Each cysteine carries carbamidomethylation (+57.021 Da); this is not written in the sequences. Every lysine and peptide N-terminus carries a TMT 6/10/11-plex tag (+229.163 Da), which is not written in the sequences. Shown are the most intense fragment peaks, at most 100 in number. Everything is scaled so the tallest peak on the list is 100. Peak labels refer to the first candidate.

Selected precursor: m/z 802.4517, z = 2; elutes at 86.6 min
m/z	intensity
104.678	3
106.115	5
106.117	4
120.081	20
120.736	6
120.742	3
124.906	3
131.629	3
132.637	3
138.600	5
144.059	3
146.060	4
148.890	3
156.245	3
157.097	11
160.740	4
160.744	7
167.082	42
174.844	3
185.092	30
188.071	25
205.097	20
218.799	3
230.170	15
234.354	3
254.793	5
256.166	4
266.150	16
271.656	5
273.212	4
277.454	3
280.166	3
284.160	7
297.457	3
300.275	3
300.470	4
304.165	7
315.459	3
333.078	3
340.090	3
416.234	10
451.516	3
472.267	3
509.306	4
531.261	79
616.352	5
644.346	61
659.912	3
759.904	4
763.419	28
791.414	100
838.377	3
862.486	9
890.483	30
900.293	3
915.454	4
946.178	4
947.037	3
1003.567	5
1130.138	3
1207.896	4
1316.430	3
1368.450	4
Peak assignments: Imm-F at 120.081, internal PS-CO at 157.097, internal PS-H2O at 167.082, internal PS at 185.092, y1 at 205.097, tag ion at 230.170, internal PSV-H2O at 266.150, a1 at 273.212, internal PSV at 284.160, y2 at 304.165, b2 at 416.234, b3 at 531.261, a4 at 616.352, b4 at 644.346, a5 at 763.419, b5 at 791.414, a6 at 862.486, b6 at 890.483, b7 at 1003.567
Putative IDs:
- ADDLFVIIPSVW [almost certain, 99%]
Elemental formula: C75[13C]4H119N14[15N]O20 | Calculated mass: 1602.8860 Da | Precursor error: +1.8 ppm | Backbone bonds with an ion: 8 of 11 | Protein's organism: Drosophila melanogaster | Termini: one end was not made by the enzyme | Residues the ladder does not order: A1-D2, I8-S10

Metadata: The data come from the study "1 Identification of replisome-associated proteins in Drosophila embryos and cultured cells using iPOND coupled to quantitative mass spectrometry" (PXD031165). The material is from Drosophila melanogaster. iPOND (isolation of proteins on nascent DNA) coupled to TMT quantitative proteomics was used to identify replication fork-associated proteins in post-MZT Drosophila embryos and cultured S2 cells. EdU pulse-labelled samples were compared with thymidine chase controls across biological replicates multiplexed in one TMT experiment per system. Sample conditions: material: whole embryos; time: 3-5 h after egg laying (post-MZT); extract: iPOND streptavidin pull-down of EdU-labelled nascent chromatin; multiplexed conditions: EdU pulse and thymidine chase replicates. Protease for the digest: trypsin. How were the ions fragmented? By HCD.